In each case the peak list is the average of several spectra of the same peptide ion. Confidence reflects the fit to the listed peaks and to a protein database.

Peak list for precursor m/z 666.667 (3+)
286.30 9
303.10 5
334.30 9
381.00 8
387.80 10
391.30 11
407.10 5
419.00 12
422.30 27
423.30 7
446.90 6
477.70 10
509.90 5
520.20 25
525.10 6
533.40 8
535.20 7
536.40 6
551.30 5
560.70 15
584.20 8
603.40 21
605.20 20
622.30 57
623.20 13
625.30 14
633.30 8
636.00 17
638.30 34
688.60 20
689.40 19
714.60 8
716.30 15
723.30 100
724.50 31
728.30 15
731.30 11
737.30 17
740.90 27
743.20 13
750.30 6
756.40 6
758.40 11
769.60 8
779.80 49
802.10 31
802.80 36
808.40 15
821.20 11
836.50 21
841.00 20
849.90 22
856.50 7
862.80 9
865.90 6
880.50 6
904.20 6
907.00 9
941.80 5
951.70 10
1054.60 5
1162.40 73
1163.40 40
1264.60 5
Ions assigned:
422.30: y3
535.20: y4
622.30: y5
723.30: y6
836.50: y7
419.00: y7²⁺
951.70: y8
584.20: y10²⁺
821.20: y14²⁺
849.90: y15²⁺
520.20: b4
716.30: b6
1162.40: b10
638.30: b11²⁺
862.80: b15²⁺
605.20: y5-NH3
1264.60: y11-H2O
841.00: y15-H2O²⁺
779.80: b14-H2O²⁺
423.30: y3 13C
623.20: y5 13C
1163.40: b10 13C
Proposed peptide: LWGYPVDESDITSLFQK
Estimated confidence: almost certain
From protein: Methylenetetrahydrofolate reductase 2 (met11, O74927)
Order not shown by the fragments: L1-W2, P5-V6, E8-S9, Q16-K17

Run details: The sample was taken from Schizosaccharomyces pombe. Dissociation method: CID. The fragment scans are low resolution (about ±0.5 m/z).